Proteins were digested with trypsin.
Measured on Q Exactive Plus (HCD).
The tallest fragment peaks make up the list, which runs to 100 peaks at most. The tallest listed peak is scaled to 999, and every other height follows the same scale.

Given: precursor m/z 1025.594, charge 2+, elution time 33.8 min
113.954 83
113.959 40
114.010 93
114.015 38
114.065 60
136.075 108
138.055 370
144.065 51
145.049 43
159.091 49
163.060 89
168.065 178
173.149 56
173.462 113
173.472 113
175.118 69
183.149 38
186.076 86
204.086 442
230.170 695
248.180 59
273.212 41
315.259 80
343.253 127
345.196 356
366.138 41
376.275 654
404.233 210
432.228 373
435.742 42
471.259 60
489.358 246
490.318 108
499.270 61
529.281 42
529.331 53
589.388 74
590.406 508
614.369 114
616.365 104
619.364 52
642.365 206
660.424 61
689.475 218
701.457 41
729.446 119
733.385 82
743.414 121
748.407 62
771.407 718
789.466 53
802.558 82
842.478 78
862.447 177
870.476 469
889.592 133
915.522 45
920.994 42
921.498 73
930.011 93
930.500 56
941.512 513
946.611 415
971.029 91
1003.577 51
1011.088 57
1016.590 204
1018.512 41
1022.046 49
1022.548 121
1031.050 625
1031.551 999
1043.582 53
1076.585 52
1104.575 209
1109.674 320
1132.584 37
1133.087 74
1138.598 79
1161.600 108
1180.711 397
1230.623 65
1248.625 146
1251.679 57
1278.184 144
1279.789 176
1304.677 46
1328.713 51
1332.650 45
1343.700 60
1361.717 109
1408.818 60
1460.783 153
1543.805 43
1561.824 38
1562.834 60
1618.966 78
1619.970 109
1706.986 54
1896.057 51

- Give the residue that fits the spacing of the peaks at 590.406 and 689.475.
  The match is valine (V): gap 99.069, residue mass 99.068.

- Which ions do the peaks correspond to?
  376.275: y1 | 489.358: y2 | 590.406: y3 | 689.475: y4 | 802.558: y5 | 889.592: y6 | 946.611: y7 | 1109.674: y8 | 1180.711: y9 | 1279.789: y10 | 1408.818: y11 | 1618.966: y13 | 345.196: b1 | 432.228: b2 | 529.281: b3 | 642.365: b4 | 771.407: b5 | 870.476: b6 | 941.512: b7 | 1104.575: b8 | 1161.600: b9 | 1248.625: b10 | 1361.717: b11 | 1460.783: b12 | 1561.824: b13 | 1230.623: b10-H2O | 1343.700: b11-H2O | 1543.805: b13-H2O | 404.233: a2 | 614.369: a4 | 743.414: a5 | 842.478: a6 | 1076.585: a8 | 1016.590: parent-H2O^2+ | 136.075: imm Y | 230.170: cleaved tag | 1562.834: b13 iso1 | 1619.970: y13 iso1

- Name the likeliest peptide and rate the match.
  (+229.16)-DSPLEVAYGSLVTIK(+229.16) - high

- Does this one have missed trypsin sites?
  It has none.